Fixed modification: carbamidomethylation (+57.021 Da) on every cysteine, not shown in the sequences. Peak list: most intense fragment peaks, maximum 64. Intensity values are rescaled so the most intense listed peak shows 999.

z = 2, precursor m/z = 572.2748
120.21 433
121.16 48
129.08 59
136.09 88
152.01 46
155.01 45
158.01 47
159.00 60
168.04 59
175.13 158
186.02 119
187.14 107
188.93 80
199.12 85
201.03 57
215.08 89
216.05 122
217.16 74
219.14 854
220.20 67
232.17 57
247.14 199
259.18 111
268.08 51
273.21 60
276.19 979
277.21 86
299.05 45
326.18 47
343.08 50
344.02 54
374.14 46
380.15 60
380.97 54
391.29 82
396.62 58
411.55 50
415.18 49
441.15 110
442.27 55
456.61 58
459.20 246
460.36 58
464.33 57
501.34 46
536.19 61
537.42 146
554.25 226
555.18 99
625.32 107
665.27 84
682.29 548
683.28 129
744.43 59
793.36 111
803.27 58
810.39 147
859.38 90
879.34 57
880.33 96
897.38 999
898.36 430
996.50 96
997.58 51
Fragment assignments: 175.13 [y1 +R], 276.19 [y2 +T], 391.29 [y3 +D], 554.25 [y4 +Y], 625.32 [y5 +A], 682.29 [y6 +G], 810.39 [y7 +Q], 897.38 [y8 +S], 996.50 [y9 +V], 247.14 [b2 +FV], 158.01 [y1-NH3], 259.18 [y2-NH3], 374.14 [y3-NH3], 536.19 [y4-H2O], 665.27 [y6-NH3], 793.36 [y7-NH3], 879.34 [y8-H2O], 880.33 [y8-NH3], 501.34 [b5-H2O], 219.14 [a2], 136.09 [imm(Y)], 555.18 [y4 isotope], 683.28 [y6 isotope], 898.36 [y8 isotope], 997.58 [y9 isotope]
Sequences that fit:
1. FVSQGAYDTR (confidence 99%)
Modifications: none
Error: -0.5 ppm
Share of listed intensity explained: 65%
From protein: Vacuolar proton pump subunit B (LOC101244132, A0A3Q7IIS5)
Species: Solanum lycopersicum
Neutral mass: 1142.535 Da

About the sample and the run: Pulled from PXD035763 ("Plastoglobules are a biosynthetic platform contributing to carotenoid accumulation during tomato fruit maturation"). Sample source (organism): Solanum lycopersicum. Sample details: strain: Micro-Tom; material: fruit plastoglobules. Protease used: trypsin. Which instrument? Orbitrap Exploris 480. The fragment scans are low resolution (about ±0.5 m/z).